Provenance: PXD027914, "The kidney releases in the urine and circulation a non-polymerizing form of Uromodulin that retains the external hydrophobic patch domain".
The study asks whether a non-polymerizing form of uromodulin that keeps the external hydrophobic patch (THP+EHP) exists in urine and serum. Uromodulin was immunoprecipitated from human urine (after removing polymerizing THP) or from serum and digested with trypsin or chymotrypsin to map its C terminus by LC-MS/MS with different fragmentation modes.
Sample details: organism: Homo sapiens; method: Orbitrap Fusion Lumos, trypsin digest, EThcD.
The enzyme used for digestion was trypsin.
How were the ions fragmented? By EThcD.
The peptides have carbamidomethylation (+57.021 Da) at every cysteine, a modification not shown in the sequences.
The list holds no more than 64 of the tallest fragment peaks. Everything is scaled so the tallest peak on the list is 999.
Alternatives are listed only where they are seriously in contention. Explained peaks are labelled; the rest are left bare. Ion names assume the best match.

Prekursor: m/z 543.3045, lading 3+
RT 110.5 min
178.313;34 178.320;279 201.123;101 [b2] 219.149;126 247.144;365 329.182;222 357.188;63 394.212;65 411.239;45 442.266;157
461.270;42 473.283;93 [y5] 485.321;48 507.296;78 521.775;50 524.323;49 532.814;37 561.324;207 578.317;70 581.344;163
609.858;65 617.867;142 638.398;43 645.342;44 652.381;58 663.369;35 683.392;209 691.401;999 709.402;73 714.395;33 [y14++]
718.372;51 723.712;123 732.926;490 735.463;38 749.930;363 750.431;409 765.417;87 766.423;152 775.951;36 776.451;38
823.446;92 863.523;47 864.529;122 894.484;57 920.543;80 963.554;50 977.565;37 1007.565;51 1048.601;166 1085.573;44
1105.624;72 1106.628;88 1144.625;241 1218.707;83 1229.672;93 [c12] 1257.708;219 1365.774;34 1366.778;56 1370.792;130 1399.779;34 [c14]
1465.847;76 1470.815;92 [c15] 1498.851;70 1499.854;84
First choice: SLLAETEVQAIGLGAR, 90%
PTMs: none
Theoretical neutral mass: 1626.8941 Da
Error: -1.5 ppm
Share of listed intensity explained: 6%
Bond coverage: 5 of 15